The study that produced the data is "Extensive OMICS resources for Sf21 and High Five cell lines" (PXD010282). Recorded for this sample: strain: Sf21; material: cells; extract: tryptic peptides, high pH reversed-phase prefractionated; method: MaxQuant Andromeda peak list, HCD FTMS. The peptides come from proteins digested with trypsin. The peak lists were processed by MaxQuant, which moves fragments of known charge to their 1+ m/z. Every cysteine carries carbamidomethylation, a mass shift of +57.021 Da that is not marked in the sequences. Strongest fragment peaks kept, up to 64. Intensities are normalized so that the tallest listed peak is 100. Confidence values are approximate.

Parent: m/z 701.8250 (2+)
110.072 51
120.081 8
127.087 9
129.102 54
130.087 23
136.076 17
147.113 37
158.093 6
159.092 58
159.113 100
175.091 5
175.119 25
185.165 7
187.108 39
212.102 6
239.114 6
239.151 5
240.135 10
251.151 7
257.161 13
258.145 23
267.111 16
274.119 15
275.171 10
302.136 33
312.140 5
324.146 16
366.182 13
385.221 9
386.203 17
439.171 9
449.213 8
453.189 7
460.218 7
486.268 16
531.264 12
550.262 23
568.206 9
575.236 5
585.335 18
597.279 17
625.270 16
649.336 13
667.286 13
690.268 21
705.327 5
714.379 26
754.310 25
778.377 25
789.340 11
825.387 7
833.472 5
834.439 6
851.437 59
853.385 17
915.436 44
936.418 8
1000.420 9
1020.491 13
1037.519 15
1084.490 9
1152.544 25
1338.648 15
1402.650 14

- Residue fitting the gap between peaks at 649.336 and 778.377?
  The spacing comes out at 129.041. That corresponds to glutamate (E), residue mass 129.043.

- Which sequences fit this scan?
  SVDWHEVM(+15.99)QQK
Assignment confidence: firm, 99%

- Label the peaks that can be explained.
  110.072 imm H, 129.102 y1-H2O, 130.087 y1-NH3, 147.113 y1, 159.092 imm W, 159.113 a2, 187.108 b2, 239.114 int. HE-CO, 257.161 y2-H2O, 258.145 y2-NH3, 267.111 int. HE, 275.171 y2, 302.136 b3, 324.146 int. WH, 385.221 y3-H2O, 386.203 y3-NH3, 439.171 int. DWH, 449.213 y7-H2O 2+, 453.189 int. WHE, 486.268 y4-CH4SO, 550.262 y4, 585.335 y5-CH4SO, 597.279 a5, 625.270 b5, 649.336 y5, 714.379 y6-CH4SO, 754.310 b6, 778.377 y6, 825.387 a7, 851.437 y7-CH4SO, 853.385 b7, 915.436 y7, 936.418 b8-CH4SO, 1000.420 b8, 1037.519 y8-CH4SO, 1084.490 y8-NH3, 1152.544 y9-CH4SO, 1402.650 prec

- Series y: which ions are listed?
  y1, y2, y4, y5, y6 and y7.